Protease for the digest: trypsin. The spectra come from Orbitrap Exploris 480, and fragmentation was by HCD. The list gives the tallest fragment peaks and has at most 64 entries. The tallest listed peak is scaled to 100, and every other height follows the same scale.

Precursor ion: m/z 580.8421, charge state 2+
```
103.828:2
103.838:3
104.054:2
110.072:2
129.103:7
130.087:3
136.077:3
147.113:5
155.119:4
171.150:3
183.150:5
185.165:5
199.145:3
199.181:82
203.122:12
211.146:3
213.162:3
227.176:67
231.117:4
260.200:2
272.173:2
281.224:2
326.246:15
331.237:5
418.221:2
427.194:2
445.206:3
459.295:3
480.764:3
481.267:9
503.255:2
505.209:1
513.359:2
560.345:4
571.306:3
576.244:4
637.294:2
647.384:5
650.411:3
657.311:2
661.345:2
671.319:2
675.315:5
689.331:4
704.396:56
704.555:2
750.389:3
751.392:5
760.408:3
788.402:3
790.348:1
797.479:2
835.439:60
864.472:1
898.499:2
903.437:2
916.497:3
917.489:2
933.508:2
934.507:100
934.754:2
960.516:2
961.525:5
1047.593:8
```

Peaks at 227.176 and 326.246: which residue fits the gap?
The gap equals 99.070 and corresponds to valine (V), which has a residue mass of 99.068.

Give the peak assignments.
y1+ (147.113), y2+ (260.200), y3+ (331.237), y4+ (459.295), y5+ (560.345), y7+ (704.396), y8+ (835.439), y8++ (418.221), y9+ (934.507), y10+ (1047.593), b2+ (227.176), b3+ (326.246), y1-H2O+ (129.103), y1-NH3+ (130.087), y9-H2O+ (916.497), y9-NH3+ (917.489), a2+ (199.181), int IV-CO (185.165), int VM-CO (203.122), int IV (213.162), int VM (231.117), M immonium (104.054)

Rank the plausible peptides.
IIVMGSTQAIK, confident

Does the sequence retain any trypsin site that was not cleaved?
No, none.